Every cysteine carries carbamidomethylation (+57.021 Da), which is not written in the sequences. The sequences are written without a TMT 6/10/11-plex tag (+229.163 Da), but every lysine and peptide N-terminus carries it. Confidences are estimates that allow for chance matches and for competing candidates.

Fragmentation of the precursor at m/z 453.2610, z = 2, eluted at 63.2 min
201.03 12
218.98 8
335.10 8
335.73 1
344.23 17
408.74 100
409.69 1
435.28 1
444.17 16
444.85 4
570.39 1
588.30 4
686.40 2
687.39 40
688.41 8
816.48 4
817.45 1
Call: ALSSVEA [high, 99%]
Mods: only the fixed ones
Elemental formula: C36[13C]4H69N8[15N]O14
Calculated monoisotopic mass: 904.5069 Da
Precursor mass error: +0.7 ppm
Explained intensity: 41%
Protein's organism: Synechococcus elongatus
Identified fragments: y(2)+ = 218.98; b(4)+ = 588.30; b(5)+ = 687.39; b(6)+ = 816.48; y(2)-H2O+ = 201.03; b(4)-H2O+ = 570.39; precursor-H2O++ = 444.17; b(5)+ isotope = 688.41; b(6)+ isotope = 817.45

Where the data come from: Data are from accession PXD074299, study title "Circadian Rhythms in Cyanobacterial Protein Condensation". Species: Synechococcus elongatus PCC 7942 = FACHB-805. The sample: strain: PCC 7942; time: dawn; extract: soluble supernatant fraction. The protease used was trypsin. Fragmentation was carried out by CID, with Orbitrap Fusion Lumos as the instrument. Fragments were measured at unit resolution, so match them within 0.5 m/z.